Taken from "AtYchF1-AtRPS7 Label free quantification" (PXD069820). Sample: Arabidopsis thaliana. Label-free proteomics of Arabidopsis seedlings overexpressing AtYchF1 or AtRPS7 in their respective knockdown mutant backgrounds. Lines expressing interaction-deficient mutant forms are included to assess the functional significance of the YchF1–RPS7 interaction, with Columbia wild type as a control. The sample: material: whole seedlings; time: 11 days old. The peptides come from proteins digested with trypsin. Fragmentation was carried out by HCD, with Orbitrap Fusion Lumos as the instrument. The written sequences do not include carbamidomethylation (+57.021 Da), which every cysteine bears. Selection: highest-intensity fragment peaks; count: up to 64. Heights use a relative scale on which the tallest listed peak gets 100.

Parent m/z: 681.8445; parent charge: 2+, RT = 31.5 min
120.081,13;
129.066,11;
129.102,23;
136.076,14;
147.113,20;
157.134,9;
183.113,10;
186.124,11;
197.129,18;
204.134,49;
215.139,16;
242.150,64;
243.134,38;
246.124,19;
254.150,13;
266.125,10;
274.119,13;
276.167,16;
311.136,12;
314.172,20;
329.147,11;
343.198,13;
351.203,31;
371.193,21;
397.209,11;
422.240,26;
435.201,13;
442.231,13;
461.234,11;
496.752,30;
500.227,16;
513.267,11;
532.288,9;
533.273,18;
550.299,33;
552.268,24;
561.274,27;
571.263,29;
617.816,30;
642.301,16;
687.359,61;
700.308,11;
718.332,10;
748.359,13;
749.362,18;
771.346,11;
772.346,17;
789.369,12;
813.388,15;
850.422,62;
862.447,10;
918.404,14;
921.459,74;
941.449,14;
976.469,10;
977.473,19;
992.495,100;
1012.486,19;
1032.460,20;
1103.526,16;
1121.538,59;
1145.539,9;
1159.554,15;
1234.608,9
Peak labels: y1 +K at 147.113; y2 +G at 204.134; y3 +F at 351.203; y4 +A at 422.240; y5 +Q at 550.299; y6 +H at 687.359; y7 +Y at 850.422; y8 +A at 921.459; y8^2 at 461.234; y9 +A at 992.495; y9^2 at 496.752; y10 +E at 1121.538; y10^2 at 561.274; y11^2 +L at 617.816; b2 +GA at 129.066; b3 +L at 242.150; b4 +E at 371.193; b5 +A at 442.231; b6 +A at 513.267; b8 +YH at 813.388; b9 +Q at 941.449; b10 +A at 1012.486; b11 +F at 1159.554; y1-H2O at 129.102; y2-H2O at 186.124; y5-NH3 at 533.273; y10-H2O at 1103.526; y10-H2O^2 at 552.268; a4 at 343.198; internal LE-CO at 215.139; internal LE at 243.134; internal HQ at 266.125; internal ALE at 314.172; internal AYHQ at 500.227; imm. F at 120.081; imm. Y at 136.076
Sequence: GALEAAYHQAFGK 0.99
Elemental formula: C62H91N17O18
Theoretical neutral mass: 1361.6728 Da
Share of listed intensity explained: 73%
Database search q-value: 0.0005
Peptide ends: one end was not made by the enzyme